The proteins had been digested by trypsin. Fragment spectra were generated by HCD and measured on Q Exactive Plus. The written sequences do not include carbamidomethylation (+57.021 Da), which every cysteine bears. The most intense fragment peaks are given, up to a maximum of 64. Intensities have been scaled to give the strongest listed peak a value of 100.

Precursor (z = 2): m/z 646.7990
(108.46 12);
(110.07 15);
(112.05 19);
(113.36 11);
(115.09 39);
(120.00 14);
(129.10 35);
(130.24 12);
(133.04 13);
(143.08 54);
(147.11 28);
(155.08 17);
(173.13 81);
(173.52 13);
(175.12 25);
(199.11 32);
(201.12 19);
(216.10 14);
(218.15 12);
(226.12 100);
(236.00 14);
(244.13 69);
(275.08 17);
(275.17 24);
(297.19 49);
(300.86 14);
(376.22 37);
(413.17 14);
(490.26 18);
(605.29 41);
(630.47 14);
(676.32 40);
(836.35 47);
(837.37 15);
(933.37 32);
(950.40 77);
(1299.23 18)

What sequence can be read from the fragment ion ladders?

The neutral mass of the precursor (m/z 646.7990, 2+) is 1291.583 Da.

y ions, from the C-terminus, starting at water plus a proton (19.018):
y1 147.11: +128.09 = K
y2 218.15: +71.04 = A
y3 275.17: +57.02 = G
y4 376.22: +101.05 = T
y5 490.26: +114.04 = N
y6 605.29: +115.03 = D
y7 676.32: +71.03 = A
y8 836.35: +160.03 = C(+57.02)
y9 950.40: +114.05 = N
From the final y ion to the full peptide (MH+): 342.19 = a gap that fits R + W (order open)

b-ion series, N-terminus onward, starting at 1.007 (a proton):
b2 143.08: +142.07 = tentatively A + A
b3 244.13: +101.05 = T

Given the precursor mass, the b ion at 244.13 and the y ion at 950.40 break bonds that are 99.07 apart: V

From these steps alone: [gap 142.07]TVNCADNTGAK.

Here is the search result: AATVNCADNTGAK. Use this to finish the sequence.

The gap of 142.07 is AA, calculated 142.074.
Calculated mass 1291.583 Da; observed 1291.583 Da.

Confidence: 99%
Fragment ions: 226.12 = b3-H2O | 950.40 = y9 | 244.13 = b3 | 143.08 = b2 | 836.35 = y8 | 605.29 = y6 | 676.32 = y7 | 115.09 = a2 | 376.22 = y4 | 129.10 = y1-H2O | 933.37 = y9-NH3 | 147.11 = y1 | 275.17 = y3 | 201.12 = y2-NH3 | 490.26 = y5 | 275.08 = int NC | 216.10 = int NT | 133.04 = imm(C(cam)) | 218.15 = y2